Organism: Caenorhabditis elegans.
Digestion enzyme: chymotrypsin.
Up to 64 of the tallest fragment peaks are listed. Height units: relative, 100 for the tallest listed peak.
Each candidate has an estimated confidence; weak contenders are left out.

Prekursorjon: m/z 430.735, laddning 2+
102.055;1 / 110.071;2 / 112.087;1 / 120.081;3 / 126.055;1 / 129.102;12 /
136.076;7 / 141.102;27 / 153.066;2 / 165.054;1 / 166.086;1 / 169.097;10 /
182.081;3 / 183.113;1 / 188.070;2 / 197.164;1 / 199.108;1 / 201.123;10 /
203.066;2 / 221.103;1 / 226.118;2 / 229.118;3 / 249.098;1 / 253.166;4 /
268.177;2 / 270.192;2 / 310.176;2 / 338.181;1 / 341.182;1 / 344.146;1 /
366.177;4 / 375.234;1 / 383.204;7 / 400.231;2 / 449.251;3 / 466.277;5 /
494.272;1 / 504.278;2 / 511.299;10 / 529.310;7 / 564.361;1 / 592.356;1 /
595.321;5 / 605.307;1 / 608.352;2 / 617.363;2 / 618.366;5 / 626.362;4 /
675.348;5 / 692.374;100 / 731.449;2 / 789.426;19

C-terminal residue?
Tyrosine, symbol Y.

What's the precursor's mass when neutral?
Neutral mass = 2 × (m/z − 1.00728) = 859.455 Da.

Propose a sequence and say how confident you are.
APPERKY
Assignment confidence: 0.99

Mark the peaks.
182.081 → y1
310.176 → y2
466.277 → y3
595.321 → y4
692.374 → y5
789.426 → y6
169.097 → b2
449.251 → y3-17
675.348 → y5-17
338.181 → y5-17^2
141.102 → a2
383.204 → PER internal
511.299 → PERK internal
608.352 → PPERK internal
102.055 → Imm-E
112.087 → Imm-R-17
136.076 → Imm-Y

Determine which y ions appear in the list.
y1, y2, y3, y4, y5 and y6.

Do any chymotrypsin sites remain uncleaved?
Count: 0.

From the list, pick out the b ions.
b2.

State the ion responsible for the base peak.
The peak at m/z 692.374 is y5: the last 5 residues (PERKY), charge 1+.